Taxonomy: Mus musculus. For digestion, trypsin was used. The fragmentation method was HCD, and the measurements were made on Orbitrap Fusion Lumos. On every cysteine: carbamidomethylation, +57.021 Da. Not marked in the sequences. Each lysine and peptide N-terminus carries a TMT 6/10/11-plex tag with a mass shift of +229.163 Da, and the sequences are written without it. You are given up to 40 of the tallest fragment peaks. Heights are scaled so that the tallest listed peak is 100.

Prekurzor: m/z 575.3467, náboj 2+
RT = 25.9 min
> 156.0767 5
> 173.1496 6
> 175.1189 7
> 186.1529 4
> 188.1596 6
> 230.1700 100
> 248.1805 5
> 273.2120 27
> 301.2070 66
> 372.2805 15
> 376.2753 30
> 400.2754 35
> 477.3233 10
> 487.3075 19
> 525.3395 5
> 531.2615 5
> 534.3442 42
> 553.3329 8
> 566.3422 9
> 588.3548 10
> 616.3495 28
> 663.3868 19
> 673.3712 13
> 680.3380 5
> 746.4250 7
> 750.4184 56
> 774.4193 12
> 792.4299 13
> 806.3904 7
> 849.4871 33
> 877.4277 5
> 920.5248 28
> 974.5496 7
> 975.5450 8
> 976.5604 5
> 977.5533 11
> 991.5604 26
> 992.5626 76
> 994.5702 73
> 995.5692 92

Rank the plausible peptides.
#1 AVSEGTK (confidence 99%)

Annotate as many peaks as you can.
ion	m/z
y1	376.2753
y2	477.3233
y3	534.3442
y4	663.3868
y5	750.4184
y6	849.4871
b1	301.2070
b2	400.2754
b3	487.3075
b4	616.3495
b5	673.3712
b6	774.4193
a1	273.2120
a2	372.2805
a4	588.3548
a6	746.4250
prec-H2O^2	566.3422
tag ion	230.1700

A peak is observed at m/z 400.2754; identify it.
The identity of the m/z 400.2754 peak is b2: the first 2 residues (AV), charge 1+.

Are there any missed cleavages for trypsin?
No site was missed.